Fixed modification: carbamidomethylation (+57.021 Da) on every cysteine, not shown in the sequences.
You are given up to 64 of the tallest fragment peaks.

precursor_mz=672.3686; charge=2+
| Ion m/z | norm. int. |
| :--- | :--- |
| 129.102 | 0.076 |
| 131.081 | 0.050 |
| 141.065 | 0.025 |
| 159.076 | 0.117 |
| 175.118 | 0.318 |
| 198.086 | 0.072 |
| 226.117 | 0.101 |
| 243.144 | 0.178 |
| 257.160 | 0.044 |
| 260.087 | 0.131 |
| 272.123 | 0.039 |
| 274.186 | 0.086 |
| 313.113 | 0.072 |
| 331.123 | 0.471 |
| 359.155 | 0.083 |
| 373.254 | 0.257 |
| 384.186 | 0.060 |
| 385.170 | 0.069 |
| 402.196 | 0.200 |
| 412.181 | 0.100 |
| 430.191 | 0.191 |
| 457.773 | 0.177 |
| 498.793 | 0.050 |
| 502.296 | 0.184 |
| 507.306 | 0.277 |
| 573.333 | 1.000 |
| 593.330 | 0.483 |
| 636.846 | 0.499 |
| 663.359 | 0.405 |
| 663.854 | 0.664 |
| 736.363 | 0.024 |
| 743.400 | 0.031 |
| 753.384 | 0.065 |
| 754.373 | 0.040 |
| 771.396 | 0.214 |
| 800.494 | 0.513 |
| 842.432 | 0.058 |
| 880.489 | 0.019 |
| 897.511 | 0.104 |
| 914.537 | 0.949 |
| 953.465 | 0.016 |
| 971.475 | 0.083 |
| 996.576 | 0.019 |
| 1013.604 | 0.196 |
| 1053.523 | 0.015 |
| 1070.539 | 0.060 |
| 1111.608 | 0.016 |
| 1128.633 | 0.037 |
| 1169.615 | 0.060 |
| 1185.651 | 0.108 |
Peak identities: 175.12 (y1) | 274.19 (y2) | 373.25 (y3) | 502.30 (y4) | 573.33 (y5) | 800.49 (y7) | 914.54 (y8) | 457.77 (y8++) | 1013.60 (y9) | 507.31 (y9++) | 1128.63 (y10) | 1185.65 (y11) | 593.33 (y11++) | 636.85 (y12++) | 159.08 (b2) | 331.12 (b4) | 430.19 (b5) | 771.40 (b8) | 842.43 (b9) | 971.48 (b10) | 1070.54 (b11) | 1169.62 (b12) | 257.16 (y2-NH3) | 897.51 (y8-NH3) | 996.58 (y9-NH3) | 498.79 (y9-NH3++) | 1111.61 (y10-NH3) | 141.07 (b2-H2O) | 198.09 (b3-H2O) | 313.11 (b4-H2O) | 412.18 (b5-H2O) | 753.38 (b8-H2O) | 754.37 (b8-NH3) | 953.47 (b10-H2O) | 1053.52 (b11-NH3) | 131.08 (a2) | 402.20 (a5) | 743.40 (a8) | 663.36 (precursor-H2O++) | 663.85 (precursor-NH3++) | 243.14 (internal NK) | 260.09 (internal SGD) | 272.12 (internal GDV) | 359.16 (internal SGDV)
Assignment: ASGDVNKVAEVVR [99%]
Chemical formula: C56H98N18O20
Calculated mass: 1342.7205 Da
Error: +1.6 ppm
Intensity explained: 96%
From protein: RNA polymerase-binding transcription factor CarD (carD, A0R561)
Residues: 97-109
Species: Mycolicibacterium smegmatis
Neutral mass: 1342.723 Da
Peptide ends: one end was not made by the enzyme

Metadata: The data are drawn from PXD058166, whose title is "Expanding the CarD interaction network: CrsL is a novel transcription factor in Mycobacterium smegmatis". Derived from Mycolicibacterium smegmatis. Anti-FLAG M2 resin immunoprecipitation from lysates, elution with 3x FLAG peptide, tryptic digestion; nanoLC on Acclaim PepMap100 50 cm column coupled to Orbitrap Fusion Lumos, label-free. Sample details: material: cells; genotype: CarD-FLAG; treatment: anhydrotetracycline induction; dose: 1 ng/mL anhydrotetracycline; time: stationary phase (24 h); medium: Middlebrook 7H9 with 0.2% glycerol and 0.05% Tween 80; extract: anti-FLAG immunoprecipitation eluate. Protease: trypsin. MS2 spectra: HCD, acquired on Orbitrap Fusion Lumos.